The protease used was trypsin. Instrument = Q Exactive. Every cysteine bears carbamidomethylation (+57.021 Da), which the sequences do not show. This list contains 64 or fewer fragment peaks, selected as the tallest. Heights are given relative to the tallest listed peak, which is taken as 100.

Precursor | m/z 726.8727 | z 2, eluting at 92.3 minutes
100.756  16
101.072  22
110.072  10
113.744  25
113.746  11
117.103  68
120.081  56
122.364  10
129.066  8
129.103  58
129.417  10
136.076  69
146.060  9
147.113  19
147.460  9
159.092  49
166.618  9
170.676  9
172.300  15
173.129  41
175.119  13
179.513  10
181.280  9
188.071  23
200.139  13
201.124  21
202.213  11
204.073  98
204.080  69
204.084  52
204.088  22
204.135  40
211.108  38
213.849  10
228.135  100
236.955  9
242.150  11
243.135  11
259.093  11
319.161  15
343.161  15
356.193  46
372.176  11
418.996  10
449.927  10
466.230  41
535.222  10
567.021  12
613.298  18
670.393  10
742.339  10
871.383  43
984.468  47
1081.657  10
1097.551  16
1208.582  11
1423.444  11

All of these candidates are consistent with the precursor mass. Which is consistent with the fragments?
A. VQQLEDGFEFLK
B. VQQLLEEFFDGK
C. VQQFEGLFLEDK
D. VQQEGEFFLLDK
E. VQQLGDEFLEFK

Answer: B

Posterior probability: 99%
Explained peaks: 101.072 = imm Q; 120.081 = imm F; 129.103 = y1-H2O; 147.113 = y1; 200.139 = a2; 204.135 = y2; 211.108 = b2-NH3; 228.135 = b2; 319.161 = y3; 356.193 = b3; 372.176 = internal LEE; 466.230 = y4; 613.298 = y5; 742.339 = y6; 871.383 = y7; 984.468 = y8; 1097.551 = y9; 1208.582 = y10-NH3